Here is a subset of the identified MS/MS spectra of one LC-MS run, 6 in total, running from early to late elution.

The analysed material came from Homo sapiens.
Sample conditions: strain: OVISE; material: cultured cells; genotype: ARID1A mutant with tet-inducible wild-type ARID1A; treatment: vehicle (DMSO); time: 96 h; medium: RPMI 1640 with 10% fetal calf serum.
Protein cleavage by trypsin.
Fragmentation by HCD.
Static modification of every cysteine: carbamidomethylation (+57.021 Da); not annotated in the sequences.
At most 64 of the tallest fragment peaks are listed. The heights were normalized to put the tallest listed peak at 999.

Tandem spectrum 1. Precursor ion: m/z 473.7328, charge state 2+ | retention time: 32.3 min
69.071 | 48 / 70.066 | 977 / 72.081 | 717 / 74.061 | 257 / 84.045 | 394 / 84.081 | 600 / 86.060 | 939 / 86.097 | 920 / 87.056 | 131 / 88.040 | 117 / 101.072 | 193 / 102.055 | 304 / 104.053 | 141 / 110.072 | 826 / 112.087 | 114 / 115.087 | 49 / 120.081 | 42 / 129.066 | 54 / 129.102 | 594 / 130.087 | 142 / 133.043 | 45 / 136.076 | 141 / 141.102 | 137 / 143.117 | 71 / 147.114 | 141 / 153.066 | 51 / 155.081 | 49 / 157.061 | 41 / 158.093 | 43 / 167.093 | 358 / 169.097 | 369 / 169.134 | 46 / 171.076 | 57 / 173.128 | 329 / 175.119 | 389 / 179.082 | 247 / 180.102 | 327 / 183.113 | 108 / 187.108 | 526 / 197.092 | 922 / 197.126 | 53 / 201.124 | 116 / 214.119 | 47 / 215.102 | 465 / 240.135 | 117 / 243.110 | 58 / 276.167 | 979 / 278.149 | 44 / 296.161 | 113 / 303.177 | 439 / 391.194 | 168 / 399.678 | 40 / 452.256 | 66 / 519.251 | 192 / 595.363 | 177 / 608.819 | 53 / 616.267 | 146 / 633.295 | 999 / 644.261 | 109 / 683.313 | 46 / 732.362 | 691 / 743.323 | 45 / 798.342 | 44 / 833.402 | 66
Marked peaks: 175.119 y1; 276.167 y2; 391.194 y3; 519.251 y4; 633.295 y5; 732.362 y6; 833.402 y7; 215.102 b2; 158.093 y1-NH3; 616.267 y5-NH3; 197.092 b2-H2O; 296.161 b3-H2O; 86.060 a1; 187.108 a2; 173.128 internal TV-CO; 183.113 internal TV-H2O; 201.124 internal TV; 214.119 internal VN; 243.110 internal NQ; 72.081 imm V; 74.061 imm T; 84.045 imm Q-NH3; 87.056 imm N; 88.040 imm D; 101.072 imm Q; 112.087 imm R-NH3
Top hit: [+42.0106]-ATVNQDTR (very strong)

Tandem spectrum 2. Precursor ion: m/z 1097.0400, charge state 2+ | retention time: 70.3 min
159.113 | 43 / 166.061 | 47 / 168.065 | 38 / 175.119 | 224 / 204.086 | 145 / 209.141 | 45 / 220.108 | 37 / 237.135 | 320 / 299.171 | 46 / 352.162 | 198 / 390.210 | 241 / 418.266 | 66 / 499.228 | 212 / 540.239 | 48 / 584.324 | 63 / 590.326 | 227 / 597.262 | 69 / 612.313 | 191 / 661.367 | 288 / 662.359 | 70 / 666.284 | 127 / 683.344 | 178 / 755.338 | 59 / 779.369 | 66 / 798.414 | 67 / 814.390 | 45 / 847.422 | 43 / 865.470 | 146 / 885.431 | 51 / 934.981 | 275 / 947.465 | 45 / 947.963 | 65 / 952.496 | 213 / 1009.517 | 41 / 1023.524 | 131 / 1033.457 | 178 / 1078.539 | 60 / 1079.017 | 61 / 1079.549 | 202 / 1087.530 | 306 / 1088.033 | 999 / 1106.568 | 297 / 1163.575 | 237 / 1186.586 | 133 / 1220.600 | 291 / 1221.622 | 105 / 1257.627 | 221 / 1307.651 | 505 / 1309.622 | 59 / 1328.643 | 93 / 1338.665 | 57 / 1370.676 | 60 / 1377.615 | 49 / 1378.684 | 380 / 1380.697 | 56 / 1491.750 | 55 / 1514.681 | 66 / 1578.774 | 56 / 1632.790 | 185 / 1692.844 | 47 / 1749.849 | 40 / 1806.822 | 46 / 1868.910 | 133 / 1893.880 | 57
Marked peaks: 175.119 y1; 390.210 y3; 590.326 y5; 661.367 y6; 798.414 y7; 952.496 y9; 1009.517 y10; 1106.568 y11; 1163.575 y12; 1220.600 y13; 1307.651 y14; 1378.684 y15; 1491.750 y16; 1578.774 y17; 1692.844 y19; 1749.849 y20; 1893.880 y22; 947.465 y22^2; 299.171 b3; 814.390 b10; 885.431 b11; 1023.524 y24-H2O^2; 540.239 b7-NH3; 597.262 b8-NH3; 1377.615 b18-NH3; 1514.681 b19-NH3; 1087.530 prec-H2O^2; 1088.033 prec-NH3^2; 947.963 y22^2 M+1
Top hit: QGLSGGGGSLASGGPGPGHASLSQR isolated at M+1 (strong)

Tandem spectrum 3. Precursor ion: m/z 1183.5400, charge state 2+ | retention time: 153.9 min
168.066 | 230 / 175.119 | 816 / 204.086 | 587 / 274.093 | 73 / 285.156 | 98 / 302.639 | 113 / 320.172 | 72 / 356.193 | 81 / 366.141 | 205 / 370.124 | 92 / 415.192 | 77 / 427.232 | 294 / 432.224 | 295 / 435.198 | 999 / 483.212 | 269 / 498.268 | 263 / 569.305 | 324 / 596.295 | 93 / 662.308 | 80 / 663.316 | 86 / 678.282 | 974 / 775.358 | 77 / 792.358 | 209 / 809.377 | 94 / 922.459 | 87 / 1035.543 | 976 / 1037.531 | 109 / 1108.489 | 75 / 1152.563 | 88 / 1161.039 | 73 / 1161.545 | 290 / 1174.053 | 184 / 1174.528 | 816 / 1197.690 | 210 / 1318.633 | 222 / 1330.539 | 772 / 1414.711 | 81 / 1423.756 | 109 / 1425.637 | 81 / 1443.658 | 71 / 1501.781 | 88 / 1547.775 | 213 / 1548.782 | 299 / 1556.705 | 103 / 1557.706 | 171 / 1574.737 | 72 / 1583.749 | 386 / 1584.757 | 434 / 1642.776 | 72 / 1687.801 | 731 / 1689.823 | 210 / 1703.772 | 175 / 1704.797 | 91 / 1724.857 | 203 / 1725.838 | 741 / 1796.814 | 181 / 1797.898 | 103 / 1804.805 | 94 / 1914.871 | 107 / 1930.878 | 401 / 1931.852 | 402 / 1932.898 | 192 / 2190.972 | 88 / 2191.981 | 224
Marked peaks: 175.119 y1; 432.224 y3; 662.308 y5; 809.377 y6; 922.459 y7; 1035.543 y8; 1574.737 y12; 1687.801 y13; 1930.878 y15; 320.172 b2; 435.198 b3; 678.282 b5; 1330.539 b10; 1556.705 b12; 1703.772 b13; 1804.805 b14; 2190.972 b17; 415.192 y3-NH3; 792.358 y6-NH3; 1557.706 y12-NH3; 2191.981 y17-NH3; 1174.053 prec-H2O^2; 1174.528 prec-NH3^2; 663.316 y5 M+1
Top hit: RYDQDLCYTDILFTEQER isolated at M+1 (strong)

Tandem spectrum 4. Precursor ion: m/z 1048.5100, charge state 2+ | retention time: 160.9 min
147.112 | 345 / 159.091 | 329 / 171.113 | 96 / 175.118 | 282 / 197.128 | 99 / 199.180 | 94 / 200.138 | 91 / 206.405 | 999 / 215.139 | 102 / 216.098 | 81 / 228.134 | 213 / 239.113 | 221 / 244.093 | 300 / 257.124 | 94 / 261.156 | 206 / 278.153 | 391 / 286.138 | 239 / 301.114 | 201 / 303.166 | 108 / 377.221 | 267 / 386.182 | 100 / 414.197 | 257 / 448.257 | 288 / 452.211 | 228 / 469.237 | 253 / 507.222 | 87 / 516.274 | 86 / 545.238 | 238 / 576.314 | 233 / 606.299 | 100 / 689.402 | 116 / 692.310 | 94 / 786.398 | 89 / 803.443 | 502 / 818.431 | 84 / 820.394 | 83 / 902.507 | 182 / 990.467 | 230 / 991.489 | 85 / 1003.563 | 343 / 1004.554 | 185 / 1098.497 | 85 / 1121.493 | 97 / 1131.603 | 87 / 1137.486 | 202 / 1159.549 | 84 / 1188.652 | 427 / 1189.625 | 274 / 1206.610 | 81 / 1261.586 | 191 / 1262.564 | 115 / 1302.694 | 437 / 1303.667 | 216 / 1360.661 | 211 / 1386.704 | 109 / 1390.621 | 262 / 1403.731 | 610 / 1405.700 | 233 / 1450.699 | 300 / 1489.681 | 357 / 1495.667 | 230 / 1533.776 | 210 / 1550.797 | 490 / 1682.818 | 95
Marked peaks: 147.112 y1; 278.153 y2; 377.221 y3; 448.257 y4; 576.314 y5; 689.402 y6; 803.443 y7; 902.507 y8; 1003.563 y9; 1131.603 y10; 1188.652 y11; 1302.694 y12; 1403.731 y13; 1550.797 y14; 991.489 y18^2; 171.113 b2; 286.138 b3; 414.197 b4; 545.238 b5; 692.310 b6; 1386.704 y13-NH3; 1533.776 y14-NH3; 200.138 internal NL-CO; 216.098 internal TN; 228.134 internal NL; 244.093 internal DQ; 301.114 internal GDQ
Top hit: LGDQMFTNGQTVNLQAVMK isolated at M+1 (strong)

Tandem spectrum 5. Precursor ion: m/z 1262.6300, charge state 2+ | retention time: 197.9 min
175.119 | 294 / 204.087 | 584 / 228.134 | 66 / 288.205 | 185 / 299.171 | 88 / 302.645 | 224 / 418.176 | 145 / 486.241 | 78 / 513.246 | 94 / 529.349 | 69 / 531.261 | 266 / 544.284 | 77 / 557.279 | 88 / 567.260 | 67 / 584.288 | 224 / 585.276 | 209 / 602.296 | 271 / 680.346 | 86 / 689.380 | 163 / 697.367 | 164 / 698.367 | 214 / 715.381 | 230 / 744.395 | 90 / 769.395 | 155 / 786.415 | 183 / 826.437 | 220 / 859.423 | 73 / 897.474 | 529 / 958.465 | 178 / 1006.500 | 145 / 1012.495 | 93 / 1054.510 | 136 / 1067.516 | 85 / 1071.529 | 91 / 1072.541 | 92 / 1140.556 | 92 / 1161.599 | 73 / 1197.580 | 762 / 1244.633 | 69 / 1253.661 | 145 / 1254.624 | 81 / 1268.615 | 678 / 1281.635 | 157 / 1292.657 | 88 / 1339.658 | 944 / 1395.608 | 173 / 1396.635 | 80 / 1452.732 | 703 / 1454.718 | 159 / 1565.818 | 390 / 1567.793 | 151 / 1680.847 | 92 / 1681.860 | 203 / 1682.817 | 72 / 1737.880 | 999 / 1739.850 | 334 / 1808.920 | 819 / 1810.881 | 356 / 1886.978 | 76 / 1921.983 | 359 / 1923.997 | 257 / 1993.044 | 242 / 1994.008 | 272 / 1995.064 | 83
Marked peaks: 175.119 y1; 288.205 y2; 529.349 y4; 689.380 y5; 826.437 y6; 897.474 y7; 1012.495 y8; 1140.556 y9; 1197.580 y10; 1268.615 y11; 1339.658 y12; 1452.732 y13; 1565.818 y14; 1680.847 y15; 1737.880 y16; 1808.920 y17; 1921.983 y18; 1993.044 y19; 418.176 b4; 531.261 b5; 602.296 b6; 715.381 b7; 786.415 b8; 958.465 b10; 513.246 b5-H2O; 584.288 b6-H2O; 585.276 b6-NH3; 697.367 b7-H2O; 698.367 b7-NH3; 769.395 b8-NH3; 1054.510 b11-NH3; 228.134 internal NL; 299.171 internal NLA; 1681.860 y15 M+1
Top hit: ATMNLALAGDILAAGQDAHCQLLR isolated at M+1 (strong)

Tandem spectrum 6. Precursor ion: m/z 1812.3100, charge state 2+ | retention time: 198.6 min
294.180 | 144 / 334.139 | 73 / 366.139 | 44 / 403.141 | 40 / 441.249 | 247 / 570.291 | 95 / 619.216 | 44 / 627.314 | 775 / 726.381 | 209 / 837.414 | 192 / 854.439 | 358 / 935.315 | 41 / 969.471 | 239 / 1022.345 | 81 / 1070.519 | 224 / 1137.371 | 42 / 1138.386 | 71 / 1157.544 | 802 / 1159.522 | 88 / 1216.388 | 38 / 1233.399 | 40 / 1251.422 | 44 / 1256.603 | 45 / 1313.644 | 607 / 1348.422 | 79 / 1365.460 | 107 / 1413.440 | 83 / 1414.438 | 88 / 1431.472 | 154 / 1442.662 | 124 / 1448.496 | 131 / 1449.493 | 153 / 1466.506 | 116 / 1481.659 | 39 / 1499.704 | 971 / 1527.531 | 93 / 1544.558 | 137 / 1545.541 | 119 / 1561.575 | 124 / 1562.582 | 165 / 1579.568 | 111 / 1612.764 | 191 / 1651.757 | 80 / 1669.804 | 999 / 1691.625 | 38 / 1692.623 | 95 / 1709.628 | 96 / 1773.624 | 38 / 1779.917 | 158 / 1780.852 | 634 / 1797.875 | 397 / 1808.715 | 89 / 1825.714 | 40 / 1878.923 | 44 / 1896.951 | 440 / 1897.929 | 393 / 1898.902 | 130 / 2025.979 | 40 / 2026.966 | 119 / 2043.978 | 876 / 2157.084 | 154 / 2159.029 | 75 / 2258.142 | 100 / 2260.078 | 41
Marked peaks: 294.180 y2; 441.249 y3; 570.291 y4; 627.314 y5; 726.381 y6; 854.439 y7; 969.471 y8; 1070.519 y9; 1157.544 y10; 1256.603 y11; 1313.644 y12; 1442.662 y13; 1499.704 y14; 1612.764 y15; 1669.804 y16; 1797.875 y17; 1896.951 y18; 2043.978 y19; 2157.084 y20; 2258.142 y21; 403.141 b4; 619.216 b6; 935.315 b9; 1022.345 b10; 1137.371 b11; 1251.422 b12; 1365.460 b13; 1466.506 b14; 1579.568 b15; 1825.714 b17; 837.414 y7-NH3; 1780.852 y17-NH3; 1878.923 y18-H2O; 2025.979 y19-H2O; 2026.966 y19-NH3; 1233.399 b12-H2O; 1348.422 b13-NH3; 1448.496 b14-H2O; 1449.493 b14-NH3; 1561.575 b15-H2O; 1562.582 b15-NH3; 1709.628 b16-NH3; 1808.715 b17-NH3; 334.139 internal GEF
Top hit: TDADSESDNSDNNTIFVQGLGEGVSTDQVGEFFK isolated at M+1 (strong)